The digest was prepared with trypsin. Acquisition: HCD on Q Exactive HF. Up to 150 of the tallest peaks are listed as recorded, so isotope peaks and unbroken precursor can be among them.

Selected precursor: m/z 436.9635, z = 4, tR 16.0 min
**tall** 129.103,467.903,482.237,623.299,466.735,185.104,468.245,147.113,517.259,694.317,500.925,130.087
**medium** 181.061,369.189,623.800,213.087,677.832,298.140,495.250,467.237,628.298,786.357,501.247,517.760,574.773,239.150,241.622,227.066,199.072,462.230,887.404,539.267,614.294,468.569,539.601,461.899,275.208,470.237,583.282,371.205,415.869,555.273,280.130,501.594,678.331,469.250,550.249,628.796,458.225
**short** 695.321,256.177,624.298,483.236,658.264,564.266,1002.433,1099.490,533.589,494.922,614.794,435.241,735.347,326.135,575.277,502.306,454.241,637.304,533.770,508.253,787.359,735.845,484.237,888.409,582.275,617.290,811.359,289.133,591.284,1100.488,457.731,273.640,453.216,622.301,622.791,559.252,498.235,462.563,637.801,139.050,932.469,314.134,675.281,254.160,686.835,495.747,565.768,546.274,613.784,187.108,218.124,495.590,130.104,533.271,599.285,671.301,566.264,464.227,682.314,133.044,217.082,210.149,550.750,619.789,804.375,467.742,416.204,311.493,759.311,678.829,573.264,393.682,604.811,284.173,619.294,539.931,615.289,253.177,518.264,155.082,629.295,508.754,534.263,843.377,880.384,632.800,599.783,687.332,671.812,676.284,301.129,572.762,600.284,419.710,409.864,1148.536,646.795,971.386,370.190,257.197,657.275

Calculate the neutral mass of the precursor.
Mass (neutral) 1743.825 Da, computed as (m/z − 1.00728) × 4.

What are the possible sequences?
EDVRPDTPRDEC(cam)KK 0.99

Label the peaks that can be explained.
m/z 147.11: y1
m/z 275.21: y2
m/z 435.24: y3
m/z 218.12: y3++
m/z 932.47: y7
m/z 466.74: y7++
m/z 311.49: y7+++
m/z 517.26: y8++
m/z 1148.54: y9
m/z 574.77: y9++
m/z 623.30: y10++
m/z 415.87: y10+++
m/z 467.90: y11+++
m/z 500.93: y12+++
m/z 539.27: y13+++
m/z 533.77: b9++
m/z 591.28: b10++
m/z 129.10: y1-H2O
m/z 130.09: y1-NH3
m/z 257.20: y2-H2O
m/z 546.27: y4-H2O
m/z 273.64: y4-H2O++
m/z 457.73: y7-H2O++
m/z 458.23: y7-NH3++
m/z 508.25: y8-H2O++
m/z 565.77: y9-H2O++
m/z 614.29: y10-H2O++
m/z 227.07: b2-H2O
m/z 326.14: b3-H2O
m/z 482.24: b4-H2O
m/z 241.62: b4-H2O++
m/z 694.32: b6-H2O
m/z 582.28: b10-H2O++
m/z 646.80: b11-H2O++
m/z 217.08: a2
m/z 213.09: internal PD
m/z 254.16: internal RP
m/z 256.18: internal VR
m/z 289.13: internal C(cam)K
m/z 314.13: internal PDT
m/z 369.19: internal RPD
m/z 371.21: internal DVR
m/z 470.24: internal RPDT
m/z 498.24: internal PRDE
m/z 658.26: internal PRDEC(cam)
m/z 682.31: internal PDTPRD
m/z 786.36: internal PRDEC(cam)K
m/z 133.04: imm. C(cam)
m/z 130.10: y1-H2O iso1
m/z 370.19: internal RPD iso1
m/z 416.20: y10+++ iso1
m/z 467.24: y7++ iso1
m/z 467.74: y7++ iso2
m/z 483.24: b4-H2O iso1
m/z 508.75: y8-H2O++ iso1
m/z 517.76: y8++ iso1
m/z 518.26: y8++ iso2
m/z 539.60: y13+++ iso1
m/z 539.93: y13+++ iso2
m/z 566.26: y9-H2O++ iso1
m/z 575.28: y9++ iso1
m/z 614.79: y10-H2O++ iso1
m/z 623.80: y10++ iso1
m/z 624.30: y10++ iso2
m/z 695.32: b6-H2O iso1
m/z 787.36: internal PRDEC(cam)K iso1

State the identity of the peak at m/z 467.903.
Assignment for m/z 467.903: y11+++, i.e. the last 11 residues (RPDTPRDECKK), charge 3+.

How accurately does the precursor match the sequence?
From the calculated m/z, 436.9625, an error of +2.2 ppm follows.